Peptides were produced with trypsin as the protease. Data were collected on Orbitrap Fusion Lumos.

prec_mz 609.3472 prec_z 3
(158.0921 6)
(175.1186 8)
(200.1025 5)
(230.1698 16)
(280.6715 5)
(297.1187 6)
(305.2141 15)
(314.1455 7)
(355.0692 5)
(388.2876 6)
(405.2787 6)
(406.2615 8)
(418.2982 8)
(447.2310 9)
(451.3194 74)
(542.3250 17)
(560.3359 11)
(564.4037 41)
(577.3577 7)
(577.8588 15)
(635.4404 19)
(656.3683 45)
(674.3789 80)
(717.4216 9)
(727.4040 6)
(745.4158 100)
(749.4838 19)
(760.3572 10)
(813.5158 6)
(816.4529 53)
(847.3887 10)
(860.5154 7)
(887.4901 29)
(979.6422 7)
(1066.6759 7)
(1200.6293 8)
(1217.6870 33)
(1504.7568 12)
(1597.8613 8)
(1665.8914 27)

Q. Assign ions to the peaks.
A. whole tag = 305.2141, y8 = 847.3887, y7 = 760.3572, y4 = 447.2310, y1 = 175.1186, b1 = 418.2982, b3 = 979.6422, b4 = 1066.6759, y1-17 = 158.0921

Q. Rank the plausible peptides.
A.
1) [TMTpro]-IK[TMTpro]ESPSEQGSR | confident, 99%

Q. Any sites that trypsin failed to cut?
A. Missed cleavages: 1; C-terminal to K2.

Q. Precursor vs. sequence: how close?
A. Using the theoretical m/z of 609.3470, one obtains an error of +0.4 ppm.